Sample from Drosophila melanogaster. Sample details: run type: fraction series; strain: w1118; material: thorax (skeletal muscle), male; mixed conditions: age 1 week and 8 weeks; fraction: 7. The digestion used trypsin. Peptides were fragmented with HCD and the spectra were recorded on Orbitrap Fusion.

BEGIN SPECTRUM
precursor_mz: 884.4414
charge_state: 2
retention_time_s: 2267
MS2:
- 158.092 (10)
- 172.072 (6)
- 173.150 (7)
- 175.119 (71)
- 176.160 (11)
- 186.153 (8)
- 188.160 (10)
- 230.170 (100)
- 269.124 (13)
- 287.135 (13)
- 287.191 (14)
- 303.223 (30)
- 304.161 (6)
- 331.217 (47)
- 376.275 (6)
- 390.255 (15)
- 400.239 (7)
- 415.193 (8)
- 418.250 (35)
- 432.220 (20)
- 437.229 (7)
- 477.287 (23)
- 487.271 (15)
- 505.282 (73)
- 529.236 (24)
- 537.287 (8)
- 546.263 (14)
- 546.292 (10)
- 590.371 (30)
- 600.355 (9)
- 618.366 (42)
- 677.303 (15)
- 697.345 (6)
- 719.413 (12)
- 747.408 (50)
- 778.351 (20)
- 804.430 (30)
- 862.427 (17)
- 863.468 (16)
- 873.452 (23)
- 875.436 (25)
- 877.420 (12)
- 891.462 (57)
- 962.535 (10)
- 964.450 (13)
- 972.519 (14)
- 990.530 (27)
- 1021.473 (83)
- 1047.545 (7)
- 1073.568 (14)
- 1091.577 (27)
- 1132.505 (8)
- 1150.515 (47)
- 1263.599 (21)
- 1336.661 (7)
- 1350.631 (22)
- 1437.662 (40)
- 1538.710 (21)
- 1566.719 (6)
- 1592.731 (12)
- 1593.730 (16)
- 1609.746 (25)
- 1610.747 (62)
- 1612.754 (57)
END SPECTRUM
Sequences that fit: {"(+229.16)-TSSIEGSVTMNGAER": "high, 99%"}
Modified residues: a TMT 6/10/11-plex tag on the N-terminus
Monoisotopic mass: 1766.8672 Da
Bonds covered: 13 of 14
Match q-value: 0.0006
Neutral mass: 1766.868 Da
Labelled peaks: [(158.09, "y1-NH3"), (172.07, "internal-NG"), (175.12, "y1"), (230.17, "tag ion"), (287.14, "y2-NH3"), (303.22, "a1"), (304.16, "y2"), (331.22, "b1"), (390.26, "a2"), (400.24, "b2-H2O"), (415.19, "y4-NH3"), (418.25, "b2"), (432.22, "y4"), (477.29, "a3"), (487.27, "b3-H2O"), (505.28, "b3"), (529.24, "y5-NH3"), (546.26, "y5"), (590.37, "a4"), (600.36, "b4-H2O"), (618.37, "b4"), (677.30, "y6"), (719.41, "a5"), (747.41, "b5"), (778.35, "y7"), (804.43, "b6"), (863.47, "a7"), (873.45, "b7-H2O"), (875.44, "p-H2O²⁺"), (877.42, "y8"), (891.46, "b7"), (962.54, "a8"), (964.45, "y9"), (972.52, "b8-H2O"), (990.53, "b8"), (1021.47, "y10"), (1073.57, "b9-H2O"), (1091.58, "b9"), (1132.51, "y11-H2O"), (1150.52, "y11"), (1263.60, "y12"), (1336.66, "b11"), (1350.63, "y13"), (1437.66, "y14")]